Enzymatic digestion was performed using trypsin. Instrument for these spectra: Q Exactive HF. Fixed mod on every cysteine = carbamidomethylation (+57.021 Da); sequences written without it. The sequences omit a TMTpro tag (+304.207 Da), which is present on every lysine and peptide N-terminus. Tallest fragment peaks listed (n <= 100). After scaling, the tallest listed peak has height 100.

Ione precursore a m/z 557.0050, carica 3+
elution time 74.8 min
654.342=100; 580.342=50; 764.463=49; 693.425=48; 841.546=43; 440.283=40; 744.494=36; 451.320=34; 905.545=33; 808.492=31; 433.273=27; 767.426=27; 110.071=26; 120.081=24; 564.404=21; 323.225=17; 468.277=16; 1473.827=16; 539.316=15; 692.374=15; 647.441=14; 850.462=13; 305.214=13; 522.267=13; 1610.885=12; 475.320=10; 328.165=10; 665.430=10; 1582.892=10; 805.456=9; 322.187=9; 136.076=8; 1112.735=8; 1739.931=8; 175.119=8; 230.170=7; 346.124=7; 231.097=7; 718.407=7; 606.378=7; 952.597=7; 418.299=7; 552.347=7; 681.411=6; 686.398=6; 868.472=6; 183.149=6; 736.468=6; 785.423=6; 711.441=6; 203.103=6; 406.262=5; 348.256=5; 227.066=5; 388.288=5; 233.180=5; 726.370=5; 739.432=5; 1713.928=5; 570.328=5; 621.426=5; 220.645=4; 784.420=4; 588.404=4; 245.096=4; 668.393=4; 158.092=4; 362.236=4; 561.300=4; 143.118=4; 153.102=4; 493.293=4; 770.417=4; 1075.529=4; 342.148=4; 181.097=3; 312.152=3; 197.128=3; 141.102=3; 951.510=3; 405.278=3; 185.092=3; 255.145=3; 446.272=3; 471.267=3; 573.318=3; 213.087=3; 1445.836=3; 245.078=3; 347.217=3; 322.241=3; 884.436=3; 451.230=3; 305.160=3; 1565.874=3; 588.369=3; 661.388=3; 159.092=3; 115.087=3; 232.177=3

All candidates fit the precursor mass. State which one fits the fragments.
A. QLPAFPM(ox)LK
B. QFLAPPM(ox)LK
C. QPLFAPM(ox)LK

Option B: QFLAPPM(ox)LK. b and y ions matched to peaks: 5 for A, 9 for B and 5 for C.

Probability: 0.99
Peak labels: 451.320: y1, 564.404: y2, 711.441: y3, 808.492: y4, 905.545: y5, 433.273: b1, 580.342: b2, 693.425: b3, 764.463: b4, 647.441: y3-CH4SO, 744.494: y4-CH4SO, 841.546: y5-CH4SO, 405.278: a1, 552.347: a2, 665.430: a3, 736.468: a4, 342.148: internal PPM(ox), 120.081: Imm-F, 305.214: cleaved tag